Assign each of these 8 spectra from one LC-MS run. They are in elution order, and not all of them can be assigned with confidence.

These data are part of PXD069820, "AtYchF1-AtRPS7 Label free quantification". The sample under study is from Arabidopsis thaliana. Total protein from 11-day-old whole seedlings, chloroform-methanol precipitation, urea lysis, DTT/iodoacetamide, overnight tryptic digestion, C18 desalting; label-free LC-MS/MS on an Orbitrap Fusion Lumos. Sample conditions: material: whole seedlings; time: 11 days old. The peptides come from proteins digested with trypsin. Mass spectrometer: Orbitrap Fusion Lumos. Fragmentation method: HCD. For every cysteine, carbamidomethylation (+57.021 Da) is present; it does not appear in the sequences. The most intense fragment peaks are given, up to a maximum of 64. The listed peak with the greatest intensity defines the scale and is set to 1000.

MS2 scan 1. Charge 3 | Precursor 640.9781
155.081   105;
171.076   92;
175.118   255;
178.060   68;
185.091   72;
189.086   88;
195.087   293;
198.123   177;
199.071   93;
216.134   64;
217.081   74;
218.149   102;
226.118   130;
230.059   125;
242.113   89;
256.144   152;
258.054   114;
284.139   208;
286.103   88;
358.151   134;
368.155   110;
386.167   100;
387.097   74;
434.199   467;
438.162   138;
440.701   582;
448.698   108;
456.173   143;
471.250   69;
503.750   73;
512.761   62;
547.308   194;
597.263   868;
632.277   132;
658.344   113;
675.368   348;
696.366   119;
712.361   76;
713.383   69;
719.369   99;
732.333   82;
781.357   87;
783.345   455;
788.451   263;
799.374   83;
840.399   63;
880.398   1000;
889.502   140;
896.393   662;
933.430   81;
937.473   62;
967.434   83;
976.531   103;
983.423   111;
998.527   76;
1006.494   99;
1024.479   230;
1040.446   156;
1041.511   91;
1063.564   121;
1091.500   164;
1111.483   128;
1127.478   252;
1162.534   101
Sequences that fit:
#1 (carb)-KASKPTGPSGSPWYGSDR (likely)
#2 K(carb)ASKPTGPSGSPWYGSDR (unlikely)
#3 KASK(carb)PTGPSGSPWYGSDR (unlikely)
Localization is not certain.
Ions assigned, taking the likeliest candidate: 880.398 = y7 | 597.263 = y5 | 440.701 = y7²⁺ | 434.199 = y4 | 783.345 = y6 | 175.118 = y1 | 226.118 = b2-NH3 | 1111.483 = y10 | 696.366 = b7-NH3 | 242.113 = GPS internal | 967.434 = y8 | 732.333 = y14²⁺ | 512.761 = b11-NH3²⁺ | 937.473 = b10-NH3

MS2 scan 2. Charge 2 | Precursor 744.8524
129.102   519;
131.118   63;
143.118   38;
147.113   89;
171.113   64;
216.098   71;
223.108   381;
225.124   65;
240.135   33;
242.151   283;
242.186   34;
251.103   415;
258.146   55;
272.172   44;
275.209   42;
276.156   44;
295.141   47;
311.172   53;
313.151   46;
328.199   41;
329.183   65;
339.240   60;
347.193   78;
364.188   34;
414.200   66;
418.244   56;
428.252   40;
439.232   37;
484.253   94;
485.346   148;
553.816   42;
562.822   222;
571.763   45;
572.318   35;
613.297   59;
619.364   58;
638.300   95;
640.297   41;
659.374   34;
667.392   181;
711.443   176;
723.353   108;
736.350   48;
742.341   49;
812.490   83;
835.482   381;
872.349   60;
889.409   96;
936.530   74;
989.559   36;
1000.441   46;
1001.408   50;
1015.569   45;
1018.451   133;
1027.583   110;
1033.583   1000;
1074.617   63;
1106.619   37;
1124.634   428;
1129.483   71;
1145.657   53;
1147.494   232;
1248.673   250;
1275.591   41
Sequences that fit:
#1 (carb)-GLKEEFEEHAEK (possible)
Ions assigned: 129.102 = y1-H2O | 1147.494 = y9 | 1018.451 = y8 | 889.409 = y7 | 638.300 = y10²⁺ | 484.253 = y4 | 147.113 = y1 | 347.193 = y3 | 1129.483 = y9-H2O | 329.183 = y3-H2O | 613.297 = y5 | 258.146 = y2-H2O | 742.341 = y6 | 1000.441 = y8-H2O | 571.763 = b9²⁺ | 276.156 = y2 | 1275.591 = y10

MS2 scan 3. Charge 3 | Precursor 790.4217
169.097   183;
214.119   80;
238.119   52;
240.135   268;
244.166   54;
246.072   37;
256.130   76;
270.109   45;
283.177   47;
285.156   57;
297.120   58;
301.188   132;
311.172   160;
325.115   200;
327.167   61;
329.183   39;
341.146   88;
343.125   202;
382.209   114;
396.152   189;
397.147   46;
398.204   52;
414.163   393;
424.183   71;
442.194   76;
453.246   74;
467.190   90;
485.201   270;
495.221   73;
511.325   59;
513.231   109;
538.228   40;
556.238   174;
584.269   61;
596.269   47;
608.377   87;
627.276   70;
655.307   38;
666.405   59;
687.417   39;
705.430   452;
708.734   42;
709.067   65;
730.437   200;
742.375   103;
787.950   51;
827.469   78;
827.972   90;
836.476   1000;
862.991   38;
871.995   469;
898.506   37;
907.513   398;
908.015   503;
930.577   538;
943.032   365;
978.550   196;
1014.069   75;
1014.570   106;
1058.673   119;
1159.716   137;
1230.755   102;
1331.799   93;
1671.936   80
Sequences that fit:
#1 (carb)-DSPAAAAAPDGATATKPKPPPIGPK (likely)
Ions assigned: 836.476 = y17²⁺ | 930.577 = y9 | 908.015 = y19²⁺ M+1 | 871.995 = y18²⁺ | 705.430 = y7 | 907.513 = y19²⁺ | 414.163 = b4 | 943.032 = y20²⁺ | 485.201 = b5 | 240.135 = PAA internal | 343.125 = b3 | 730.437 = y15²⁺ | 325.115 = b3-H2O | 978.550 = y21²⁺ | 396.152 = b4-H2O | 169.097 = PA internal | 556.238 = b6 | 311.172 = PAAA internal | 1159.716 = y11 | 301.188 = y3 | 1058.673 = y10 | 382.209 = PAAAA internal | 513.231 = PDGATA internal | 1014.570 = y22²⁺ M+1 | 1230.755 = y12 | 1331.799 = y13 | 827.972 = y17-H2O²⁺ M+1 | 467.190 = b5-H2O | 341.146 = APDG internal | 608.377 = y6 | 1671.936 = y17 | 214.119 = AAA internal | 827.469 = y17-H2O²⁺ | 256.130 = SPA internal | 442.194 = PDGAT internal | 1014.069 = y22²⁺ | 453.246 = PAAAAA internal | 627.276 = b7 | 709.067 = y23³⁺ M+1 | 327.167 = SPAA internal | 511.325 = y5 | 666.405 = y13²⁺ | 285.156 = AAAA internal | 244.166 = y2 | 238.119 = SPA-H2O internal | 787.950 = y16²⁺ | 283.177 = y3-H2O | 270.109 = PDG internal | 708.734 = y23³⁺ | 538.228 = b6-H2O | 862.991 = y18-H2O²⁺ | 898.506 = y19-H2O²⁺ | 246.072 = b2

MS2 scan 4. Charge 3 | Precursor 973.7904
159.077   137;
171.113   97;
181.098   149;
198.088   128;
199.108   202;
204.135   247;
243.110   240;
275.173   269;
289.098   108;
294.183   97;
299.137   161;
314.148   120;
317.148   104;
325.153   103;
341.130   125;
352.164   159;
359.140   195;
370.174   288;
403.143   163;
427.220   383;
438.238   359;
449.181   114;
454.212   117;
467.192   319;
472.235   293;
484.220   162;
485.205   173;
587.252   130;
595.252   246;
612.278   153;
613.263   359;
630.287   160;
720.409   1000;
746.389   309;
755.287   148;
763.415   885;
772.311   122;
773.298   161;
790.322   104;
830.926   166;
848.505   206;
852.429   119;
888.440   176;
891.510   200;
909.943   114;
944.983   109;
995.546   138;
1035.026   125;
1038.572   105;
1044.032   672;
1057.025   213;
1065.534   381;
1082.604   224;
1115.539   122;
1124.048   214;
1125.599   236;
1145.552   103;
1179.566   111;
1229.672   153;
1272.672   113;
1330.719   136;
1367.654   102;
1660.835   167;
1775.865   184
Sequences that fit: no reliable match

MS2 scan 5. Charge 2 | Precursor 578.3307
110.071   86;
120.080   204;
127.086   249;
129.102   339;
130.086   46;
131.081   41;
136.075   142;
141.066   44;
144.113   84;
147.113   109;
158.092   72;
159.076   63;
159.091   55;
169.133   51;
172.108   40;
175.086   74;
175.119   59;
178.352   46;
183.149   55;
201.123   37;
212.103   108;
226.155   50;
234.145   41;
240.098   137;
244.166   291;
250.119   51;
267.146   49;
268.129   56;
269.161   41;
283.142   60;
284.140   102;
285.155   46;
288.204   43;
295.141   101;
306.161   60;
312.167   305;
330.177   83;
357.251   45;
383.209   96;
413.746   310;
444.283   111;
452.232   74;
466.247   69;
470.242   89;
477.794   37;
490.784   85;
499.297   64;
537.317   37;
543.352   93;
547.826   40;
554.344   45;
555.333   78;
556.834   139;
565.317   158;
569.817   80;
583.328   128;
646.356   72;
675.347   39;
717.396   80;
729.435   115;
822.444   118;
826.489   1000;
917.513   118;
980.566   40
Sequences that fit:
#1 GTK(carb)PWVSLPK (probable)
Mass error: +1.8 ppm
Bonds covered: 8 of 9
Ions assigned: 826.489 = y7 | 129.102 = y1-H2O | 413.746 = y7²⁺ | 312.167 = b3-H2O | 244.166 = y2 | 583.328 = PWVSL internal | 729.435 = y6 | 444.283 = y4 | 147.113 = y1 | 284.140 = PW internal | 383.209 = PWV internal | 543.352 = y5 | 470.242 = PWVS internal | 490.784 = y8-NH3²⁺ | 330.177 = b3 | 569.817 = p-NH3²⁺ | 499.297 = y8²⁺ | 159.076 = b2 | 159.091 = imm(W) | 226.155 = y2-H2O | 130.086 = y1-NH3 | 357.251 = y3 | 141.066 = b2-H2O | 131.081 = a2 | 269.161 = K(carb)P internal | 980.566 = y8-NH3 | 201.123 = SL internal

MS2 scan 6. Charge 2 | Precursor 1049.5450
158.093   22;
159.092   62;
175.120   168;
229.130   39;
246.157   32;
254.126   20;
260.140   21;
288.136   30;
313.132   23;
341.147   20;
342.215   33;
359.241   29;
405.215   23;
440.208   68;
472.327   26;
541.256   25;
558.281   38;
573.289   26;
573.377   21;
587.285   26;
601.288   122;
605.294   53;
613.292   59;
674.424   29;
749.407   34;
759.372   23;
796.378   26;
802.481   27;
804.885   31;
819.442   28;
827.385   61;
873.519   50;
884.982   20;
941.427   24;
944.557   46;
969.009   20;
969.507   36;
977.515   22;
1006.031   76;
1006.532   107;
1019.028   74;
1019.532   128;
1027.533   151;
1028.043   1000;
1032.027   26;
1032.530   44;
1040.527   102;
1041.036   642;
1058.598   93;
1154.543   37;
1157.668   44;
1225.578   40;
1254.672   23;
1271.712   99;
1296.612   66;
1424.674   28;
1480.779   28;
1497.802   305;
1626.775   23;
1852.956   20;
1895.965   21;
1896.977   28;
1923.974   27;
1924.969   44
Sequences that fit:
#1 (carb)-TWGGRPENVNAAQTTLLAR (probable)
Mass error: +1.9 ppm
Bonds covered: 14 of 18
Ions assigned: 1041.036 = p-NH3²⁺ | 1497.802 = y14 | 175.120 = y1 | 601.288 = b5 | 1271.712 = y12 | 1058.598 = y10 | 1296.612 = b12 | 159.092 = imm(W) | 827.385 = b7 | 613.292 = b11²⁺ | 873.519 = y8 | 944.557 = y9 | 1924.969 = b18 M+1 | 1157.668 = y11 | 1225.578 = b11 | 229.130 = y2-NH3 | 1154.543 = b10 | 969.507 = y18-NH3²⁺ M+1 | 749.407 = y14²⁺ | 342.215 = y3-NH3 | 246.157 = y2 | 804.885 = b15-H2O²⁺ | 674.424 = y6 | 359.241 = y3 | 1424.674 = b13 | 1480.779 = y14-NH3 | 802.481 = y7 | 1923.974 = b18 | 472.327 = y4 | 573.289 = a5 | 941.427 = b8 | 313.132 = b2-H2O | 1626.775 = b15 | 977.515 = y18²⁺ | 158.093 = y1-NH3 | 573.377 = y5 | 969.009 = y18-NH3²⁺ | 341.147 = PEN internal

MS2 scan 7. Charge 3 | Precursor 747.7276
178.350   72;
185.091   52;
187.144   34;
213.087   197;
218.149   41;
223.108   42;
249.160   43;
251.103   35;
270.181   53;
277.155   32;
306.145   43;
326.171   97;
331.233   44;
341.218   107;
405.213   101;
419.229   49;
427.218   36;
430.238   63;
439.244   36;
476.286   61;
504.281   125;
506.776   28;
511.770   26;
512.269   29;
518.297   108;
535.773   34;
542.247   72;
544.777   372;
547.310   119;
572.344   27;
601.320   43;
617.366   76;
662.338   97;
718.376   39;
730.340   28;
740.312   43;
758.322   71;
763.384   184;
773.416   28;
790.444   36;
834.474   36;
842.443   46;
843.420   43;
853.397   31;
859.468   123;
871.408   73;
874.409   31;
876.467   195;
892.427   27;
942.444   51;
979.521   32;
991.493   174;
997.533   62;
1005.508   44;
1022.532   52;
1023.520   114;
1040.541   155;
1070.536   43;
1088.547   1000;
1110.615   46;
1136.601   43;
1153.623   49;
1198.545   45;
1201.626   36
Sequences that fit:
#1 KK(carb)FETLSYLPDLTDSELAK (possible)
#2 (carb)-KKFETLSYLPDLTDSELAK (unlikely)
#3 K(carb)KFETLSYLPDLTDSELAK (unlikely)
Localization is not certain.
Ions assigned, taking the likeliest candidate: 1088.547 = y10 | 544.777 = y10²⁺ | 213.087 = PD internal | 876.467 = y8 | 763.384 = y7 | 991.493 = y9 | 1040.541 = b8 | 859.468 = b7-H2O | 547.310 = y5 | 1023.520 = b8-NH3 | 662.338 = y6 | 326.171 = LPD internal | 542.247 = PDLTD internal | 1022.532 = b8-H2O | 185.091 = PD-CO internal | 1153.623 = b9 | 331.233 = y3 | 249.160 = YL-CO internal | 1070.536 = y10-H2O | 1136.601 = b9-NH3 | 601.320 = y11²⁺ | 223.108 = SY-CO internal | 218.149 = y2 | 1201.626 = y11 | 790.444 = b6 | 427.218 = PDLT internal | 439.244 = b7²⁺ | 251.103 = SY internal | 535.773 = y10-H2O²⁺ | 277.155 = YL internal | 512.269 = b8-H2O²⁺ M+1 | 773.416 = b6-NH3 | 511.770 = b8-H2O²⁺

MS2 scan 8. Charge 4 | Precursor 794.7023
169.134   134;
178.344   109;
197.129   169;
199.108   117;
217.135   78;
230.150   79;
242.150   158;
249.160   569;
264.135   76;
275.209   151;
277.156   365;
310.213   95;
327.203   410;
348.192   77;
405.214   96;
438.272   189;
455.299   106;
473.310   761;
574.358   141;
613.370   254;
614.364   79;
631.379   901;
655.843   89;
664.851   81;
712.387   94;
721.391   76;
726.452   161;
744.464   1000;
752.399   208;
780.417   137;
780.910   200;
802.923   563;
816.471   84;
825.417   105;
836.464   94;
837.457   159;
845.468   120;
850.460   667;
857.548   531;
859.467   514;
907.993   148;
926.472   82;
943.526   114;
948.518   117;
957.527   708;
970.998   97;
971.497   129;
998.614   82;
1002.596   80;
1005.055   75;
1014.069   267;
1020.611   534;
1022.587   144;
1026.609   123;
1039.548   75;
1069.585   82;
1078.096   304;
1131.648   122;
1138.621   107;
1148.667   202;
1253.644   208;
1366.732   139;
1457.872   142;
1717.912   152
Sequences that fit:
#1 YLASDKFTLVDLHTIPVIQYLLGTPTKK at M+1 (confident)
Bonds covered: 21 of 27
Ions assigned: 744.464 = y7 | 631.379 = y6 | 473.310 = y4 | 957.527 = b17²⁺ | 850.460 = b15-H2O²⁺ | 249.160 = a2 | 802.923 = b14²⁺ | 1020.611 = y9 | 857.548 = y8 | 859.467 = b15²⁺ | 327.203 = PTK internal | 277.156 = b2 | 1078.096 = b19²⁺ | 1014.069 = b18²⁺ | 613.370 = y6-H2O | 1253.644 = b11 | 752.399 = b13²⁺ | 1148.667 = y10 | 438.272 = PVIQ internal | 197.129 = PV internal | 726.452 = y7-H2O | 242.150 = IQ internal | 1717.912 = b15 | 275.209 = y2 | 907.993 = b16²⁺ | 1457.872 = y13 | 574.358 = y5 | 1366.732 = b12 | 169.134 = PV-CO internal | 1131.648 = y10-NH3 | 199.108 = TP internal | 948.518 = b17-H2O²⁺ | 1138.621 = b10 | 455.299 = y4-H2O | 825.417 = b7 | 405.214 = IQY internal | 310.213 = IPV internal | 926.472 = b8 | 1069.585 = b19-NH3²⁺ | 1002.596 = y9-H2O | 230.150 = TK internal | 348.192 = b3 | 1005.055 = b18-H2O²⁺ | 1039.548 = b9